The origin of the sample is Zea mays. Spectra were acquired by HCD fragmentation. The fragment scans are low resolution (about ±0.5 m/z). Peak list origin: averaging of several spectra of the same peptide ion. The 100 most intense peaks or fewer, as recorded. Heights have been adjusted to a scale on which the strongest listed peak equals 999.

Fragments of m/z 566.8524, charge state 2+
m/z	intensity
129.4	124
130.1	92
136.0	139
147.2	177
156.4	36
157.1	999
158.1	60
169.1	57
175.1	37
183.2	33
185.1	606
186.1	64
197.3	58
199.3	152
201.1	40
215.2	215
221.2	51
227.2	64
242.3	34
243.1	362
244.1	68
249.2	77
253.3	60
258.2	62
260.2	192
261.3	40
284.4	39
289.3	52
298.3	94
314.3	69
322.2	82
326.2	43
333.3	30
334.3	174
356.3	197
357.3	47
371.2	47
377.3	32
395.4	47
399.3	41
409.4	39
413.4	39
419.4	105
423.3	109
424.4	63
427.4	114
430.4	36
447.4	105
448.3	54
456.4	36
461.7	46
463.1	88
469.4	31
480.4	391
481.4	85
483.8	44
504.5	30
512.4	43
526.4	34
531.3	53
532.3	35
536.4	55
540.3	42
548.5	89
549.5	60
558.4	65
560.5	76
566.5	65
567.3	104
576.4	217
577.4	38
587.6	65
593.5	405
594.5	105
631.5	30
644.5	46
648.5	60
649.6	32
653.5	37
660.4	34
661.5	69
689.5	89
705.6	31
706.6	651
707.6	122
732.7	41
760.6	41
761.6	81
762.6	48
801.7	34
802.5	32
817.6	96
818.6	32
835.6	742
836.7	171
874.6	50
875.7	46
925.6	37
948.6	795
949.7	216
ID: ALLELIGYIK (very high)
Formula: C55H93N11O14; Calculated mass: 1131.6903 Da; Intensity explained: 57%; Cleavages seen: 8 of 9
Annotated peaks: a2 157.1, y8 948.6, y7 835.6, y6 706.6, b2 185.1, y5 593.5, y4 480.4, y5-NH3 576.4, y8 isotope 949.7, y2 260.2, y1 147.2, y7 isotope 836.7, y6 isotope 707.6, b4 427.4, y3 423.3, y5 isotope 594.5, y7-H2O 817.6, b3 298.3, y6-NH3 689.5, y4 isotope 481.4, a5 512.4, a4 399.3, y5-NH3 isotope 577.4, b6 653.5